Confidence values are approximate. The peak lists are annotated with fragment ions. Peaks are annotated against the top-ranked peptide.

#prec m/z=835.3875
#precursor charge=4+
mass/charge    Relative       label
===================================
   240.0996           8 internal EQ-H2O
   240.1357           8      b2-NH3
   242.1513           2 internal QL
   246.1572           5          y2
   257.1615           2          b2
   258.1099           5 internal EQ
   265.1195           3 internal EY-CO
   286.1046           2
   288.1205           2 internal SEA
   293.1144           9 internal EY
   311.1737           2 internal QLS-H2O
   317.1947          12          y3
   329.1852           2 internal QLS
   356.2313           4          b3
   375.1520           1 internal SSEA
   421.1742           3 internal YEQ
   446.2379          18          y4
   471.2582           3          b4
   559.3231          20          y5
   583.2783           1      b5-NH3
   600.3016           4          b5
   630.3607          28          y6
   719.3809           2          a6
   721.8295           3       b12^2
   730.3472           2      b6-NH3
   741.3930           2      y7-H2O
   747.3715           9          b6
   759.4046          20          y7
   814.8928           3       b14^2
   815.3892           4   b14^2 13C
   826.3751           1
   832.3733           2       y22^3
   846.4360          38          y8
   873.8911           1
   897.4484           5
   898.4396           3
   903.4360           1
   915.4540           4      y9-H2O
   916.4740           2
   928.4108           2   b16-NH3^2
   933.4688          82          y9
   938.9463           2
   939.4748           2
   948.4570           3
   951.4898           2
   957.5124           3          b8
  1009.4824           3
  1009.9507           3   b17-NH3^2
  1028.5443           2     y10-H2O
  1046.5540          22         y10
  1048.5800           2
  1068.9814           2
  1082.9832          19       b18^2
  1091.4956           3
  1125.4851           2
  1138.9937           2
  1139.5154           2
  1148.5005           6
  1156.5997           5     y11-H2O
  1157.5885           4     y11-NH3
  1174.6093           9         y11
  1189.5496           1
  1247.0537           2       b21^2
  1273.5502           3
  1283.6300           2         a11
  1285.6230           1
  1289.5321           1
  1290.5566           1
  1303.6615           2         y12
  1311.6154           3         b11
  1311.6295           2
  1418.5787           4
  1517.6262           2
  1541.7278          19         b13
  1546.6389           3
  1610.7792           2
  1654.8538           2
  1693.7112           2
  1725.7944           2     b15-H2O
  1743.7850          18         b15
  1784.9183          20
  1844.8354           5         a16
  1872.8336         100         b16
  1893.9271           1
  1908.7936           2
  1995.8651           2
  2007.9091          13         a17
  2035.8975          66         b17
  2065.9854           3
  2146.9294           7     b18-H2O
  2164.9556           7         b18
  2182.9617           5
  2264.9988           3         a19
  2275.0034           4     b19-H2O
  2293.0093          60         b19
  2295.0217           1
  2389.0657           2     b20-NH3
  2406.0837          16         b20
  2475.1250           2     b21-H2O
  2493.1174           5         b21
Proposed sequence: [+57.0215]-AKVDEFPLC[+57.0215]GHMVSDEYEQLSSEALEAAR
P(correct): 60%
Runners-up: AK[+57.0215]VDEFPLC[+57.0215]GHMVSDEYEQLSSEALEAAR (15%); something unlisted (25%)

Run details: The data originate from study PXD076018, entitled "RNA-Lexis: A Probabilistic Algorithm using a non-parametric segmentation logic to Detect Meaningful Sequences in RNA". The analysed material came from Homo sapiens. Digestion of the proteins employed trypsin. Instrument for these spectra: Orbitrap Exploris 480. The peak lists were processed by MaxQuant, which moves fragments of known charge to their 1+ m/z.